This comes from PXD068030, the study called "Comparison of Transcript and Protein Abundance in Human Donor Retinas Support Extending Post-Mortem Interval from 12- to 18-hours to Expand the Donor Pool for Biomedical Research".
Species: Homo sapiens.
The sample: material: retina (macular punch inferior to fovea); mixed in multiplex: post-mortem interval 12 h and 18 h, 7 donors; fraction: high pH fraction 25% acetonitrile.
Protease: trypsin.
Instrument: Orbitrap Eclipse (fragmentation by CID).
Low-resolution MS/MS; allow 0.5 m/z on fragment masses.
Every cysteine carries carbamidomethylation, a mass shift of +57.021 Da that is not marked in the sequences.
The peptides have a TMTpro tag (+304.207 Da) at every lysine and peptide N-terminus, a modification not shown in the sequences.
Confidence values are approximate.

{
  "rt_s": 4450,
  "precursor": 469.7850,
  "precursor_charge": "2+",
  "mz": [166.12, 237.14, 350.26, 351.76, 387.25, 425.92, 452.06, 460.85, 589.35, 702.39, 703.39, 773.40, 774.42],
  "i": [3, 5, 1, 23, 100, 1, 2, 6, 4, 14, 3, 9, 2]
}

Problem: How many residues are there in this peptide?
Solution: Peptide length = 7 residues.

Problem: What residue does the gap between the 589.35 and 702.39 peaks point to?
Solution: The gap comes to 113.04. The residue that fits is leucine or isoleucine (L/I), residue mass 113.08.

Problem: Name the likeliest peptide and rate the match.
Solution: GVGALAF
Reliability: almost certain, 99%
Not ruled out: n/a

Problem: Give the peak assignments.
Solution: 166.12 [y1], 237.14 [y2], 350.26 [y3], 460.85 [precursor-H2O^2], 589.35 [b4], 702.39 [b5], 703.39 [b5+i], 773.40 [b6], 774.42 [b6+i]